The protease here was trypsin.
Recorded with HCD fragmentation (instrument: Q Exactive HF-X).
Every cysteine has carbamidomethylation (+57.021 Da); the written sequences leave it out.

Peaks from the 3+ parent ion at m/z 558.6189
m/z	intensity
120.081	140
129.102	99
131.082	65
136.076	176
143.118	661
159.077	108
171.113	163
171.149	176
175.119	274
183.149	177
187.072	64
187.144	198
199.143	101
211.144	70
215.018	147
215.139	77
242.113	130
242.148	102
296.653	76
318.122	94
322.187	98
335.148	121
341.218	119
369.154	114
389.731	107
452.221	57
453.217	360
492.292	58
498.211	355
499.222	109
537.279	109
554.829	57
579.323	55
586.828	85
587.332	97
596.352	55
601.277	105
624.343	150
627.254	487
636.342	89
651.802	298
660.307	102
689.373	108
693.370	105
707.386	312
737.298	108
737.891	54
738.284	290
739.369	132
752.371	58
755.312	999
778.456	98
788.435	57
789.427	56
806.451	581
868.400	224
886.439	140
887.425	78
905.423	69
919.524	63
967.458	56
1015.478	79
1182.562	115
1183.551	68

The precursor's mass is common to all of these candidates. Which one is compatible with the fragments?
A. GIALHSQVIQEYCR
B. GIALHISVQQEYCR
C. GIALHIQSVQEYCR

A, which is GIALHSQVIQEYCR.

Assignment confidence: 0.99
What each peak is: [(136.08, "immonium Y"), (143.12, "a2"), (171.11, "b2"), (175.12, "y1"), (242.15, "b3"), (318.12, "y2-NH3"), (322.19, "internal ALH"), (335.15, "y2"), (341.22, "internal QVI"), (369.15, "y5-H2O(2+)"), (452.22, "internal HSQV"), (492.29, "b5"), (498.21, "y3"), (579.32, "b6"), (627.25, "y4"), (651.80, "y10-NH3(2+)"), (660.31, "y10(2+)"), (689.37, "b7-H2O"), (707.39, "b7"), (737.30, "y5-H2O"), (738.28, "y5-NH3"), (752.37, "y12(2+)"), (755.31, "y5"), (778.46, "a8"), (788.44, "b8-H2O"), (789.43, "b8-NH3"), (806.45, "b8"), (868.40, "y6"), (919.52, "b9"), (967.46, "y7"), (1182.56, "y9")]
Apparently also in the isolation window: GTTITGEEFDSSFKR/3 at m/z 558.94, with b2 159.08, y5 624.34, y6 739.37, y7 886.44, y8 1015.48